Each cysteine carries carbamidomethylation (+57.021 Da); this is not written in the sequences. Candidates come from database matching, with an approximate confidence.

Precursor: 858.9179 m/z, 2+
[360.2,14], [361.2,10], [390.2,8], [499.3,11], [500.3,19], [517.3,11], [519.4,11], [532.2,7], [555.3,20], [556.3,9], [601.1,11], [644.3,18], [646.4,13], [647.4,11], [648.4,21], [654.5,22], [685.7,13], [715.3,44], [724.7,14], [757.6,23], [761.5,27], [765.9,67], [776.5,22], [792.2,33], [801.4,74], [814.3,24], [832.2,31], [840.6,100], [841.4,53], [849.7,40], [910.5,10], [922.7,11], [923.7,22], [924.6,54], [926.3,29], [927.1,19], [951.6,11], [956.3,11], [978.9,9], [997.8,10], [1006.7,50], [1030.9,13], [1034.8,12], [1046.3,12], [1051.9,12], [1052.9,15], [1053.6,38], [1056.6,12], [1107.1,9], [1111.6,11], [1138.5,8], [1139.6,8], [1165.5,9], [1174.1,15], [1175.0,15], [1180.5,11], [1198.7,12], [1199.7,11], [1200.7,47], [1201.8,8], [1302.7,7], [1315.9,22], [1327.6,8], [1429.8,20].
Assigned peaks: 390.2 -> y3 +VK[Label:13C(6)15N(2)]K[Label:13C(6)15N(2)]; 519.4 -> y4 +E; 648.4 -> y5 +E; 761.5 -> y6 +L; 924.6 -> y7 +Y; 1053.6 -> y8 +E; 1200.7 -> y9 +F; 601.1 -> y9^2; 1315.9 -> y10 +D; 1429.8 -> y11 +N; 715.3 -> y11^2; 765.9 -> y12^2 +T; 801.4 -> y13^2 +A; 517.3 -> b5; 956.3 -> b8 +FEY; 1198.7 -> b10 +LE; 1327.6 -> b11 +E; 500.3 -> b5-NH3; 646.4 -> b6-H2O; 1180.5 -> b10-H2O; 849.7 -> p-H2O^2; 1199.7 -> b10 13C; 1201.8 -> y9 13C
Potential peptides:
* DATNDFEYLEEVK[Label:13C(6)15N(2)]K[Label:13C(6)15N(2)] (prob. 0.99)
PTMs: a heavy SILAC label on K13 and a heavy SILAC label on K14
Precursor error: -0.7 ppm
Matched intensity: 44%
Bonds covered: 11 of 13
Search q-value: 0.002
Protein: 4-hydroxy-tetrahydrodipicolinate synthase (dapA, A6QGU6)
Protein's organism: Staphylococcus aureus
Residues whose order the peaks leave open: V12-K14

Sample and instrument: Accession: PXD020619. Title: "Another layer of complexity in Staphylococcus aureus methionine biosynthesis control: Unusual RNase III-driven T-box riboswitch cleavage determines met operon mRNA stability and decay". Source organism: Staphylococcus aureus subsp. aureus str. Newman. Sample conditions: strain: Newman; material: cells; medium: chemically defined medium without methionine; treatment: methionine addition after methionine deprivation; dose: 10 mM methionine. Proteins were proteolysed with trypsin. Fragments were measured at unit resolution, so match them within 0.5 m/z.